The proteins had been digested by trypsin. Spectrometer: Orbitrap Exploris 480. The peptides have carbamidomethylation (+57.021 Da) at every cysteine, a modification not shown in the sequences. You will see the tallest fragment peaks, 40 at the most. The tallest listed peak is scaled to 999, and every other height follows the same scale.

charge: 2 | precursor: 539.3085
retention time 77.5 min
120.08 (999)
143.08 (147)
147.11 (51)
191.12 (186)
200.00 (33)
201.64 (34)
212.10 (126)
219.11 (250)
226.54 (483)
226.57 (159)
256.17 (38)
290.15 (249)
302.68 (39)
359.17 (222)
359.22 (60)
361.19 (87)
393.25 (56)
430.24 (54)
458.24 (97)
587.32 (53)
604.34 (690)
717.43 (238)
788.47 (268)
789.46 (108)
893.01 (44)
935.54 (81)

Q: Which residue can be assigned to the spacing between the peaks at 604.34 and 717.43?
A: That is a gap of 113.09, so it matches leucine or isoleucine (L/I) (residue mass 113.08).

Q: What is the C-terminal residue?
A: K (lysine).

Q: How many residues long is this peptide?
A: It contains 10 residues.

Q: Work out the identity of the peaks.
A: immonium F at 120.08; y5+ at 604.34; y7+ at 788.47; int(AF) at 219.11; b3+ at 290.15; y6+ at 717.43; int(PNF) at 359.17; int(AF-CO) at 191.12; b2+ at 143.08; int(PN) at 212.10; int(PNFV) at 458.24; b4+ at 361.19; y8+ at 935.54; y6++ at 359.22; y3+ at 393.25; y5-NH3+ at 587.32; y1+ at 147.11; y5++ at 302.68

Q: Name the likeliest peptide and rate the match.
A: AAFALPNFVK
Probability: 99%

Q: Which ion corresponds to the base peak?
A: At m/z 120.08: immonium F, corresponding to the immonium ion of phenylalanine.

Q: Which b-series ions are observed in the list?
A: b2, b3 and b4.